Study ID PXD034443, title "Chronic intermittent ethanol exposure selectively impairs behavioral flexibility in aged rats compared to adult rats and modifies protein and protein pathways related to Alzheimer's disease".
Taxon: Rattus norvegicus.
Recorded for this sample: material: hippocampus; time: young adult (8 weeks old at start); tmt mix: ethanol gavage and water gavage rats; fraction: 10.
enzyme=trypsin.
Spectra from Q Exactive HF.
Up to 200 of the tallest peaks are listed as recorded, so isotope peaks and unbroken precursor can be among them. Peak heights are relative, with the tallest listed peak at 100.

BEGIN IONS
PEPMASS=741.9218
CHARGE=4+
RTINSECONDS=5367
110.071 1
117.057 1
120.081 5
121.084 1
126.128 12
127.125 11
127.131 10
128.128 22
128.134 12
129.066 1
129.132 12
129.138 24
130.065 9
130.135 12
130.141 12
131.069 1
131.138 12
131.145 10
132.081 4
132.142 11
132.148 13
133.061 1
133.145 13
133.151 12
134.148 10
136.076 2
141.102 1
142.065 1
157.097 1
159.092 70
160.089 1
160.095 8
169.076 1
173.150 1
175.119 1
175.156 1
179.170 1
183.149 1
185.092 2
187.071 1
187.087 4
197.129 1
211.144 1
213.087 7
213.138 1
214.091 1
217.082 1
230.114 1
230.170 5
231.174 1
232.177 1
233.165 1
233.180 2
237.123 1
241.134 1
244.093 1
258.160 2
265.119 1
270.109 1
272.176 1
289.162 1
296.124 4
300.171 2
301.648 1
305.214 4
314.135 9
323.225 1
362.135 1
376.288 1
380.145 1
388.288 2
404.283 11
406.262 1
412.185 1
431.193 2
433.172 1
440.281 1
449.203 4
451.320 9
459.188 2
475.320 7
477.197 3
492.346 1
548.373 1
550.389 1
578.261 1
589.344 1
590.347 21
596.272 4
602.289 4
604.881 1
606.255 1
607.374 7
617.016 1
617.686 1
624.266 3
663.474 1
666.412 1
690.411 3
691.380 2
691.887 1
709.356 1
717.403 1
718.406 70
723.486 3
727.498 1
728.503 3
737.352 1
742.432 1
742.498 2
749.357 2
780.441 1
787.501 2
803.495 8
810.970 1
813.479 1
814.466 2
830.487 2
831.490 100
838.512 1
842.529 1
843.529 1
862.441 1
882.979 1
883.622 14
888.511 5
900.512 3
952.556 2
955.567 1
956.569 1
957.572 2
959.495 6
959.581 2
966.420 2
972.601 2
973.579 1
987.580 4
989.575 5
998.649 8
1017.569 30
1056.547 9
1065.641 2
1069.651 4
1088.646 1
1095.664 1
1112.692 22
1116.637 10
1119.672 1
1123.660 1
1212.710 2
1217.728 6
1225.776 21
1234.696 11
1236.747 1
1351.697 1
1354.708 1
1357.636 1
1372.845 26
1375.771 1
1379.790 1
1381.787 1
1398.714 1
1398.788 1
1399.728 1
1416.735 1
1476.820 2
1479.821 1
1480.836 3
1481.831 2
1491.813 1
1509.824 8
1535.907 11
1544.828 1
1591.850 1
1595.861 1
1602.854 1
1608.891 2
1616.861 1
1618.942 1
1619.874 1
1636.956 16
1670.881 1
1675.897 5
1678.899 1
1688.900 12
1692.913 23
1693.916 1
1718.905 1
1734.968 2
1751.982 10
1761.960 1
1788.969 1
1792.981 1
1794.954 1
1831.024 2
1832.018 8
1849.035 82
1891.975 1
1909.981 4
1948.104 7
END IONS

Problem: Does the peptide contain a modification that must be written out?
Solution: Yes. On the peptide: a TMTpro tag on the N-terminus, a TMTpro tag on K16 and a TMTpro tag on K17.

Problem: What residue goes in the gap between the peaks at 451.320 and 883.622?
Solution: The gap amounts to 432.302; the matching residue is lysine (K) with a TMTpro tag at residue mass 432.302.

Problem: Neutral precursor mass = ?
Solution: By the relation M = (m/z − 1.00728) × 4, M is 2963.658 Da.

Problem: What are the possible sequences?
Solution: [TMTpro]-VADQLWVPDTYFLNDK[TMTpro]K[TMTpro] (99%)

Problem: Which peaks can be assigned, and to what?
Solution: 120.081 (imm(F)); 121.084 (imm(F) M+1); 126.128 (reporter); 127.125 (reporter); 127.131 (reporter); 128.128 (reporter); 128.134 (reporter); 129.132 (reporter); 129.138 (reporter); 130.135 (reporter); 130.141 (reporter); 131.138 (reporter); 131.145 (reporter); 132.142 (reporter); 132.148 (reporter); 133.145 (reporter); 133.151 (reporter); 134.148 (reporter); 136.076 (imm(Y)); 159.092 (imm(W)); 160.095 (imm(W) M+1); 185.092 (PD-CO internal); 187.071 (AD internal); 197.129 (VP internal); 213.087 (PD internal); 214.091 (PD internal M+1); 217.082 (DT internal); 237.123 (TY-CO internal); 244.093 (DQ internal); 265.119 (TY internal); 272.176 (LW-CO internal); 296.124 (PDT-H2O internal); 300.171 (LW internal); 305.214 (tag ion); 314.135 (PDT internal); 362.135 (DTY-H2O internal); 376.288 (a1); 380.145 (DTY internal); 404.283 (b1); 412.185 (TYF internal); 451.320 (y1); 475.320 (b2); 477.197 (PDTY internal); 590.347 (b3); 604.881 (y5-NH3^2); 617.016 (y10^3); 624.266 (PDTYF internal); 690.411 (a4); 718.406 (b4); 737.352 (PDTYFL internal); 803.495 (a5); 813.479 (b5-H2O); 814.466 (b5-NH3); 831.490 (b5); 883.622 (y2); 989.575 (a6); 998.649 (y3); 1017.569 (b6); 1088.646 (a7); 1095.664 (y4-NH3); 1112.692 (y4); 1116.637 (b7); 1225.776 (y5); 1372.845 (y6); 1535.907 (y7); 1618.942 (y8-H2O); 1636.956 (y8); 1734.968 (y9-NH3); 1751.982 (y9); 1831.024 (y10-H2O); 1832.018 (y10-NH3); 1849.035 (y10); 1948.104 (y11)

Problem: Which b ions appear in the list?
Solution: b1, b2, b3, b4, b5, b6 and b7.

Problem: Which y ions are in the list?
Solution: y1, y2, y3, y4, y5, y6, y7, y8, y9, y10 and y11.

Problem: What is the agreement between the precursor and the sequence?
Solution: Error +0.1 ppm vs. calculated m/z 741.9217.